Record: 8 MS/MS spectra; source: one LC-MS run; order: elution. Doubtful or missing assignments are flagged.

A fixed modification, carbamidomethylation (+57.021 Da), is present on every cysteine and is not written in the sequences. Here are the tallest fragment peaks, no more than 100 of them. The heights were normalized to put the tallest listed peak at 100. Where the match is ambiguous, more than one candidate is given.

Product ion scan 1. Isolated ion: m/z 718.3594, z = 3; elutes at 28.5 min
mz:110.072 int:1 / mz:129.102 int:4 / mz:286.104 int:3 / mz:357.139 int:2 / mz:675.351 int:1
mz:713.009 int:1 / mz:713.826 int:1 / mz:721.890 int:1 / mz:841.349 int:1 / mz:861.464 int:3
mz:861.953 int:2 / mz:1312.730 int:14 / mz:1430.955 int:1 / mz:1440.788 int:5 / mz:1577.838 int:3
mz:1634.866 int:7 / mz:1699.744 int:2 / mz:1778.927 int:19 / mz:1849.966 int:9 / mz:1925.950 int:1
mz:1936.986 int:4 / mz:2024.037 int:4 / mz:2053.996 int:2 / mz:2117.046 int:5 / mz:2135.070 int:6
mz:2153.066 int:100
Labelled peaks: 1312.730 y12, 1440.788 y13, 1577.838 y14, 1634.866 y15, 861.464 y16++, 1778.927 y17, 1849.966 y18, 1936.986 y19, 2024.037 y20, 357.139 b8++, 841.349 b9, 286.104 b3-H2O, 2153.066 precursor, 110.072 immonium H
Matches:
- (+42.01)-SSSAGSGHQPSQSRAIPTRTV (fairly confident, 90%)
Backbone bonds with an ion: 9 of 20
Source protein: Eukaryotic translation initiation factor 4E-binding protein 2 (EIF4EBP2, Q13542)

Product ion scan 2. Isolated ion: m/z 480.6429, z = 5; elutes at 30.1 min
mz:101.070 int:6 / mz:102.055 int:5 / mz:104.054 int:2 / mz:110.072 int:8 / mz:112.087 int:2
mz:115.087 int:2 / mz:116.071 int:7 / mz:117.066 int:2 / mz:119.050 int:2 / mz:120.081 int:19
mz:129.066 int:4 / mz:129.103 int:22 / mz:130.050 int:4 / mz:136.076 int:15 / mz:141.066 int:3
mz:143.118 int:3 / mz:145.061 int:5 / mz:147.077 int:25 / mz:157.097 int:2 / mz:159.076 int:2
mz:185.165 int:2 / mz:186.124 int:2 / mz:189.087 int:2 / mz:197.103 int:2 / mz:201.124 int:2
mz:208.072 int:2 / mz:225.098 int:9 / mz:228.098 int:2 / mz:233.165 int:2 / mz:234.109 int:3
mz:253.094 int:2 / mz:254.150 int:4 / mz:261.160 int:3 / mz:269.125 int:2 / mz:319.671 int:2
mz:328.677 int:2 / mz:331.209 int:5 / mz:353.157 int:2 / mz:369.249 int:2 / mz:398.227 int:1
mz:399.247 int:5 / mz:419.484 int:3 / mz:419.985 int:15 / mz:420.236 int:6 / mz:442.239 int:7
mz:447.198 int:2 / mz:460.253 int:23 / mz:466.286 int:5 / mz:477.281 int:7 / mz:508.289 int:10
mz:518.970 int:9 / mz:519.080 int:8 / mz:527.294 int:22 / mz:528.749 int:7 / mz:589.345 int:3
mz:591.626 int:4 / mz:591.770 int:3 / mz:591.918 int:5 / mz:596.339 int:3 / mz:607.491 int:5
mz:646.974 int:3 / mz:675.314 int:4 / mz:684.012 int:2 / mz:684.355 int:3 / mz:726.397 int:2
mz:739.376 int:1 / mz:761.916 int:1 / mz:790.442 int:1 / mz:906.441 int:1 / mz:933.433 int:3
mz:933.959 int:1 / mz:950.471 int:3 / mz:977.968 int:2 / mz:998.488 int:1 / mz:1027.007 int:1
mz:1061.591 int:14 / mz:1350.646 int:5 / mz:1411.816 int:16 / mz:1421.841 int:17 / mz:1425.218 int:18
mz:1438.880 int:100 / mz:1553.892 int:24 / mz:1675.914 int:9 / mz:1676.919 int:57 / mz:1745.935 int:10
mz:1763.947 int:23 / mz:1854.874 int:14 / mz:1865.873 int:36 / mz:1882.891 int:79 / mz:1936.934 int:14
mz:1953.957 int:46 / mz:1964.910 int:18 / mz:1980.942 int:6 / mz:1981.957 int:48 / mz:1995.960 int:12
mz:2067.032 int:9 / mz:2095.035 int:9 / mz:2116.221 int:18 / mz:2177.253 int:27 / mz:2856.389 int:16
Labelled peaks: 147.077 y2, 234.109 y3, 225.098 b2, 353.157 b3, 950.471 b8, 675.314 b11++, 739.376 b12++, 906.441 b15++, 1882.891 b16, 1981.957 b17, 2095.035 b18, 129.066 y2-H2O, 1865.873 b16-NH3, 933.433 b16-NH3++, 1964.910 b17-NH3, 197.103 a2, 1953.957 a17, 101.070 immonium Q, 110.072 immonium H, 112.087 immonium R-NH3, 120.081 immonium F, 136.076 immonium Y
Matches:
- SHQKRTPDFHDKYGNAVLASGA (confident, 99%)
Backbone bonds with an ion: 11 of 21
Source protein: Cytochrome c oxidase subunit 7B, mitochondrial (COX7B, P24311)

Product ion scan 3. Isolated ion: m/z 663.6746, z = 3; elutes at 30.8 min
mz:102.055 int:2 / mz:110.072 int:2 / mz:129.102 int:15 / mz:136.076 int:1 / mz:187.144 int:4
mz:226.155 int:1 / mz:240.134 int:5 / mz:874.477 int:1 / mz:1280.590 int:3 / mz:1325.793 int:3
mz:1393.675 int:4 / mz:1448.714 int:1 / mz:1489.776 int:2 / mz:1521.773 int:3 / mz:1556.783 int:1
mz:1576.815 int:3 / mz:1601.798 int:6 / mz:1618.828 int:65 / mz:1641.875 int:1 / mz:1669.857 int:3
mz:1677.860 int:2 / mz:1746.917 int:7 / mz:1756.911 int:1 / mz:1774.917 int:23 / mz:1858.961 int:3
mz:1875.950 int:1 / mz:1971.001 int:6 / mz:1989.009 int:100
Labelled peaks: 1280.590 y10, 1393.675 y11, 1521.773 y12, 1618.828 y13, 1746.917 y14, 1875.950 y15, 1601.798 y13-NH3, 1989.009 precursor, 102.055 immonium E, 110.072 immonium H, 136.076 immonium Y
Matches:
- (+42.01)-AEKPKLHYFNARGRME (fairly confident, 90%)
Backbone bonds with an ion: 6 of 15
Source protein: Glutathione S-transferase A1 (GSTA1, P08263)

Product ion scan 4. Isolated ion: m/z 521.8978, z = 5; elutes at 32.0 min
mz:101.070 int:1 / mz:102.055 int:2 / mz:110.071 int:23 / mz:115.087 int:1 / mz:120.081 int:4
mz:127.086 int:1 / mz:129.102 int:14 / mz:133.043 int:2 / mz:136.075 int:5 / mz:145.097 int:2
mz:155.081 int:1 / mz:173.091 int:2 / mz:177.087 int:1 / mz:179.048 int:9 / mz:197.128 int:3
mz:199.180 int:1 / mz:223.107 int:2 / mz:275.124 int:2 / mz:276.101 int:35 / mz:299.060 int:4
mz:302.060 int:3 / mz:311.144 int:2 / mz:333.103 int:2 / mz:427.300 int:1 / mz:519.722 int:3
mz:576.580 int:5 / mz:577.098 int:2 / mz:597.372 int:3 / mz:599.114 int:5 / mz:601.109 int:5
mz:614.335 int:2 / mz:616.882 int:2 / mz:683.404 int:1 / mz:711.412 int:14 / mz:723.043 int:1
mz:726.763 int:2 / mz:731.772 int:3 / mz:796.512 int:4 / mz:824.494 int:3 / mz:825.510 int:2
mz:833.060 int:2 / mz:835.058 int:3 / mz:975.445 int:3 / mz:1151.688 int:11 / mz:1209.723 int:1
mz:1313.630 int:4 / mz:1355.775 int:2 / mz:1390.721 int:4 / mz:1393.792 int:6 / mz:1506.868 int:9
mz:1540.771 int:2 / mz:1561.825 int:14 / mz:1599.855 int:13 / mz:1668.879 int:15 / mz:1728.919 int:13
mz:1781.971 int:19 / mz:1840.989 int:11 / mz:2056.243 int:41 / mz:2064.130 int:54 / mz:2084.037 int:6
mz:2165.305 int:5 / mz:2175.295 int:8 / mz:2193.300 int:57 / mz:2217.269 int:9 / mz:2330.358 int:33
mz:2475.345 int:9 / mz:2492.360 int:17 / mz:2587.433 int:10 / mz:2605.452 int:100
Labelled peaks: 179.048 y1, 276.101 y2, 1668.879 y14, 1781.971 y15, 2492.360 y21, 597.372 b5, 711.412 b6, 824.494 b7, 2056.243 b18, 2193.300 b19, 731.772 b19+++, 2330.358 b20, 2475.345 y21-NH3, 2175.295 b19-H2O, 199.180 a2, 2165.305 a19, 2605.452 precursor, 197.128 int VP, 275.124 int HH, 110.071 immonium H, 133.043 immonium C(cam)
Matches:
- ILRVDNIIKAAPRKRVPDHHPC (fairly confident, 90%)
Backbone bonds with an ion: 9 of 21
Source protein: T-complex protein 1 subunit beta (CCT2, P78371)

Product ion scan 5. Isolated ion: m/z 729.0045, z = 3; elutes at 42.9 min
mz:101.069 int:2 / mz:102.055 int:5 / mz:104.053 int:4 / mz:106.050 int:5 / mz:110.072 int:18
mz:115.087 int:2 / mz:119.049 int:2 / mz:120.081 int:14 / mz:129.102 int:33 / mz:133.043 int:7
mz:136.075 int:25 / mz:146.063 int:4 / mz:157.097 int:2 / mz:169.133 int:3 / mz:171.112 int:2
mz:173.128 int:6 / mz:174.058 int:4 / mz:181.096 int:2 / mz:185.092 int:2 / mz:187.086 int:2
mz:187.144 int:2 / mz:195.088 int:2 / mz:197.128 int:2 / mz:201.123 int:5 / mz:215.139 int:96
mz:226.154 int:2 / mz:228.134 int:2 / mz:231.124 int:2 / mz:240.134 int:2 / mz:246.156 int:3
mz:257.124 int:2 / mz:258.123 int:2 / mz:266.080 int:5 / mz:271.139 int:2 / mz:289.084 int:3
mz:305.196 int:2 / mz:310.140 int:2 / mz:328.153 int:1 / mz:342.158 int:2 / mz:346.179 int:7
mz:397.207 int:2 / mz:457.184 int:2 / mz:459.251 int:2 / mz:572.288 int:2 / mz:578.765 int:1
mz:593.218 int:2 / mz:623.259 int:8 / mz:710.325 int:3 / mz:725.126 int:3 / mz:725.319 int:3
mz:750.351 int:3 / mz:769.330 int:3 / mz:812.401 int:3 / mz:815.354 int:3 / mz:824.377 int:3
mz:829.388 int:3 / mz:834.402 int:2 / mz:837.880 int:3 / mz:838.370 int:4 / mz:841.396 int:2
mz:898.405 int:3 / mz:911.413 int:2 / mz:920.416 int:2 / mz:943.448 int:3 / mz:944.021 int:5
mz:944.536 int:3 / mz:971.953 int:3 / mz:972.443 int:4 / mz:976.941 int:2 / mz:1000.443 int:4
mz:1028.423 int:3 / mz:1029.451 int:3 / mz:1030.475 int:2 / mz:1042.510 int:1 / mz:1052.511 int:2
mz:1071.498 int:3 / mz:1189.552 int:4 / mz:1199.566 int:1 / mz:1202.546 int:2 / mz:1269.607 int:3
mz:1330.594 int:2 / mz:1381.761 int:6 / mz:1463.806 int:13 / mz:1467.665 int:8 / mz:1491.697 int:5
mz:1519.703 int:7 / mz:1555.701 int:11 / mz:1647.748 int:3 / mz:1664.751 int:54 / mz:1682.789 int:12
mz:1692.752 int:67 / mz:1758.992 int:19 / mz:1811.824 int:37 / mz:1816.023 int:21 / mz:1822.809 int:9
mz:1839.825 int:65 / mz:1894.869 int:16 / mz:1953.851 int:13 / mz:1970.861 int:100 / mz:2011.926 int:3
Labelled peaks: 215.139 y2, 346.179 y3, 841.396 y14++, 2011.926 y17, 174.058 b1, 289.084 b2, 769.330 b6, 1028.423 b8, 578.765 b9++, 1269.607 b10, 1555.701 b13, 1692.752 b14, 1839.825 b15, 920.416 b15++, 1970.861 b16, 197.128 y2-H2O, 1664.751 y14-NH3, 623.259 b5-H2O, 837.880 b14-H2O++, 838.370 b14-NH3++, 1822.809 b15-NH3, 911.413 b15-H2O++, 1953.851 b16-NH3, 146.063 a1, 1811.824 a15, 195.088 int GH, 228.134 int LN, 342.158 int GHF, 457.184 int DGHF, 104.053 immonium M, 110.072 immonium H, 120.081 immonium F, 133.043 immonium C(cam)
Matches:
- (+42.01)-MDSKHQCVKLNDGHFMPV (confident, 99%)
Backbone bonds with an ion: 11 of 17
Source protein: Aldo-keto reductase family 1 member C3 (AKR1C3, P42330)

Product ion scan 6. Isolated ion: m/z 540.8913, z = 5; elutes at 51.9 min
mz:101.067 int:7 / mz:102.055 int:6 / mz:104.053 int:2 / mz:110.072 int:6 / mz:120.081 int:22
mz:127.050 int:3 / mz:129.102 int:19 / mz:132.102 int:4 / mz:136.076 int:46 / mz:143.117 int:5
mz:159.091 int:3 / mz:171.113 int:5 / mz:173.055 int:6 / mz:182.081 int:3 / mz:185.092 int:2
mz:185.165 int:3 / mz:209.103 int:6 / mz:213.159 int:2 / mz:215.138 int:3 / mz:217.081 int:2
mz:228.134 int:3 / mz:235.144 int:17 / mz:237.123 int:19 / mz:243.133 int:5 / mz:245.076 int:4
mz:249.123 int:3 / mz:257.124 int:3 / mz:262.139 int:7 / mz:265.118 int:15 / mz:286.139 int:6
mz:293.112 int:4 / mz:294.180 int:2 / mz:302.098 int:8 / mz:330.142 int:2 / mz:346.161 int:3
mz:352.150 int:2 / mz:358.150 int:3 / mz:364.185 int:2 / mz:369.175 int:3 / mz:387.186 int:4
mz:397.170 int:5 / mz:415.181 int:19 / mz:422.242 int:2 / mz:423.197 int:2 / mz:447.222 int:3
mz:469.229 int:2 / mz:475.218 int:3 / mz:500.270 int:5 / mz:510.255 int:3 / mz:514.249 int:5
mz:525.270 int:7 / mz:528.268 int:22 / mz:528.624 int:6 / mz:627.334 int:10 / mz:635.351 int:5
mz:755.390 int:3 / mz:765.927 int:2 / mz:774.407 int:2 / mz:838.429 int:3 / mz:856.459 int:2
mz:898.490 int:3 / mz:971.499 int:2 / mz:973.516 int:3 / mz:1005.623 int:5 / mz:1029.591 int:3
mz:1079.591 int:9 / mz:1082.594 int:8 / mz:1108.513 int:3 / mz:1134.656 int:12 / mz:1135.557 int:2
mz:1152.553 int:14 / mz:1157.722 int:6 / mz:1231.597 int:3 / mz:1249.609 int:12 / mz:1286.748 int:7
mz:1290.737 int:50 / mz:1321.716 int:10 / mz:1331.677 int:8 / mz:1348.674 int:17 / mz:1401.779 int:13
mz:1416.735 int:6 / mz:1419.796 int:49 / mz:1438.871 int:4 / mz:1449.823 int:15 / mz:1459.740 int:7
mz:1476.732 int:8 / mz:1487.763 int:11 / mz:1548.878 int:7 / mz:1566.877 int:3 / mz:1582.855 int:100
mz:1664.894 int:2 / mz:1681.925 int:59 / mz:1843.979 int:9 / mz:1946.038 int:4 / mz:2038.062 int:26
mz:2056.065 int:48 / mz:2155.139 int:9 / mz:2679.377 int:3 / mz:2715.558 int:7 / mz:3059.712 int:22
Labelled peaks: 262.139 y2, 1005.623 y8, 1134.656 y9, 1290.737 y11, 1419.796 y12, 1582.855 y13, 1681.925 y14, 1946.038 y16, 973.516 y16++, 171.113 b2, 286.139 b3, 415.181 b4, 528.268 b5, 627.334 b6, 755.390 b7, 856.459 b22+++, 1401.779 y12-H2O, 1664.894 y14-NH3, 2056.065 y17-H2O, 2155.139 y18-H2O, 397.170 b4-H2O, 510.255 b5-H2O, 838.429 b8-H2O, 143.117 a2, 387.186 a4, 500.270 a5, 173.055 int GD, 185.165 int LV-CO, 213.159 int LV, 215.138 int EL-CO, 217.081 int DE-CO, 228.134 int VQ, 237.123 int TY-CO, 243.133 int EL, 245.076 int DE, 265.118 int TY, 293.112 int YE, 302.098 int GDE, 364.185 int TYV, 102.055 immonium E, 120.081 immonium F, 136.076 immonium Y
Matches:
- IGDELVQTYVYEGVEAKRIFKKD (confident, 99%)
Backbone bonds with an ion: 14 of 22
Source protein: Fatty acid-binding protein, intestinal (FABP2, P12104)

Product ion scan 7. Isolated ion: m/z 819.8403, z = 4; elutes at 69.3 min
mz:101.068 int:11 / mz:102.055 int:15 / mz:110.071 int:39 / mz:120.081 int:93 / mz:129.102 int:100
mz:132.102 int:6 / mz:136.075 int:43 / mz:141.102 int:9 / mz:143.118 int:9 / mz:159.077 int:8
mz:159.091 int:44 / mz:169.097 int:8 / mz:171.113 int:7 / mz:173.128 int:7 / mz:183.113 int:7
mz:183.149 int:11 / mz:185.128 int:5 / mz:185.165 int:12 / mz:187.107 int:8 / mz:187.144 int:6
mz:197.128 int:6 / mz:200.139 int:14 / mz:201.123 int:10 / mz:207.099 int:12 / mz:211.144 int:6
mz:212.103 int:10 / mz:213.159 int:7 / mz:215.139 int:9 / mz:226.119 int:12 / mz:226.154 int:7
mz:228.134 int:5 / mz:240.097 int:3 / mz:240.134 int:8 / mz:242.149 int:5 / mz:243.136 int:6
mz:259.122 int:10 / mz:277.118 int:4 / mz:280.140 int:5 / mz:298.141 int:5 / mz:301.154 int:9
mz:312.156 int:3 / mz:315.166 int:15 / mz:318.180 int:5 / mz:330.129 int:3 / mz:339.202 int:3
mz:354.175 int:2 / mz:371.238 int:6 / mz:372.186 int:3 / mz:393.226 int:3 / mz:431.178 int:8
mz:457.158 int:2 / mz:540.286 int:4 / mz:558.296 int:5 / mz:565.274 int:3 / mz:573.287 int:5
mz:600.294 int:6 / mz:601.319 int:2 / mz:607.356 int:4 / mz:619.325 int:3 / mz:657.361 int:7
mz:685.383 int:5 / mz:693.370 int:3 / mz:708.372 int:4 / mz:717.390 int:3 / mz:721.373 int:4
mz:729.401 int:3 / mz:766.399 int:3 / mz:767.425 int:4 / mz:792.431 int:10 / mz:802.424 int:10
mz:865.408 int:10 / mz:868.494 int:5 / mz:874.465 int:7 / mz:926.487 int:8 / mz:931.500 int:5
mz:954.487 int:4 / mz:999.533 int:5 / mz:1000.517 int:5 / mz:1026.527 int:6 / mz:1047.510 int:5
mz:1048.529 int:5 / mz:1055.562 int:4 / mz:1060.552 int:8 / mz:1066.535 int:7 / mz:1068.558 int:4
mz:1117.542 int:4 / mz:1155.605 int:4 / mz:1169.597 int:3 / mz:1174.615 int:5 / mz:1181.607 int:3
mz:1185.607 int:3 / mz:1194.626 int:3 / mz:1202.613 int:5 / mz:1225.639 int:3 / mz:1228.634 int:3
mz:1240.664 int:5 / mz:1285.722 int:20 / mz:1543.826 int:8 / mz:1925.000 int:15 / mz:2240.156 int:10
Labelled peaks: -
Matches: unknown

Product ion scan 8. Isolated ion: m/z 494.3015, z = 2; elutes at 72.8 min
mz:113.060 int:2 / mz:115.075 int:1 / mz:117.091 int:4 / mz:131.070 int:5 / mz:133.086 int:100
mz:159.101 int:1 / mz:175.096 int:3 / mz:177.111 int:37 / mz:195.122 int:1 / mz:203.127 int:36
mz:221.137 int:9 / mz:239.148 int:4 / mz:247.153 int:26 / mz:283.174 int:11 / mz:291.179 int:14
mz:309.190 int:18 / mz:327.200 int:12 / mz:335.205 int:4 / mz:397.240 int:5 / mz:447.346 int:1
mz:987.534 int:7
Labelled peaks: -
Matches: no reliable match

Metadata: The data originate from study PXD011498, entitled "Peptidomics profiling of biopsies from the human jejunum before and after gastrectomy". Taxon: Homo sapiens. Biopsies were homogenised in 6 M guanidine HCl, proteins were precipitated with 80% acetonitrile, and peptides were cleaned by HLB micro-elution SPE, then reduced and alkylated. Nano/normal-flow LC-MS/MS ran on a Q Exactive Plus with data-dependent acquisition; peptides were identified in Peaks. The peptides went into the measurement without being digested by a protease.